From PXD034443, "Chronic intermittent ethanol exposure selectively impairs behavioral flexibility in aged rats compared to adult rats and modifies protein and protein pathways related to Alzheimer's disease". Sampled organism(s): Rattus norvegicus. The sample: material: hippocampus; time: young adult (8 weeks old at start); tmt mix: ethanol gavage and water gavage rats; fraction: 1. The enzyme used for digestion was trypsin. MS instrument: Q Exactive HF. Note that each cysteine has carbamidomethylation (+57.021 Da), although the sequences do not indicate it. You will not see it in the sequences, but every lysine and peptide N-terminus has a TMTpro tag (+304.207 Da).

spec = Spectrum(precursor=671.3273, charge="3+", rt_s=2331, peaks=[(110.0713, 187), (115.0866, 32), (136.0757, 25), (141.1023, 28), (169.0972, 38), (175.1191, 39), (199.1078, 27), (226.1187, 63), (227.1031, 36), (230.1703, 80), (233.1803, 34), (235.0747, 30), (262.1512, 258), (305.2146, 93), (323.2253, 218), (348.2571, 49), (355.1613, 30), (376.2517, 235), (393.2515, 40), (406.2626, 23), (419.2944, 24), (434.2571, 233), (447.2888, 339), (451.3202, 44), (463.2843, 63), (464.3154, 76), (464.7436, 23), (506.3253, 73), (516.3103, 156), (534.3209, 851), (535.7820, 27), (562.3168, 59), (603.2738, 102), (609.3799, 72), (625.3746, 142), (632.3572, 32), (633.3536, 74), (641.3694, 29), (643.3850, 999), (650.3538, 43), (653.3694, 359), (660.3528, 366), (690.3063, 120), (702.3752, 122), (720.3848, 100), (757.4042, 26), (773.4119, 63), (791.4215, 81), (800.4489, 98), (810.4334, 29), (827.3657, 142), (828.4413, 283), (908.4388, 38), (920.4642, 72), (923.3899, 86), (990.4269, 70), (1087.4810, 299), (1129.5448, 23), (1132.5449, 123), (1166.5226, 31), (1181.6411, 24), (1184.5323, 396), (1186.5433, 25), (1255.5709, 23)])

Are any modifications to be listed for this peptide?
No, there is none to report.

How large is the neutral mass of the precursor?
(m/z − 1.00728) × 3 = 2010.960 Da.

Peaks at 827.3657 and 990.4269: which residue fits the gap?
That is a gap of 163.0612, so it matches tyrosine (Y) (residue mass 163.0633).

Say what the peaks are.
ion	m/z
y1 +R	175.1191
y2 +S	262.1512
y5 +PED	603.2738
y6 +S	690.3063
y7 +H	827.3657
y8 +Y	990.4269
y9 +P	1087.4810
y10 +P	1184.5323
y11 +A	1255.5709
b1 +E	434.2571
b3 +PE	660.3528
b4 +P	757.4042
b5 +A	828.4413
y10-H2O	1166.5226
b5-H2O	810.4334
a1	406.2626
a3	632.3572
a5	800.4489
immonium H	110.0713
immonium Y	136.0757
tag ion	305.2146

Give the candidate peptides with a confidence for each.
EPEPAPPYHSPEDSR, probability 0.99

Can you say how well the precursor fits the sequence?
A theoretical m/z of 671.3275 puts the error at -0.3 ppm.

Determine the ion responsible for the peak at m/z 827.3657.
m/z 827.3657 is identified as y7, representing the last 7 residues (HSPEDSR), charge 1+.

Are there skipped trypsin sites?
No site was missed.

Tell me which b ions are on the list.
b1, b3, b4 and b5.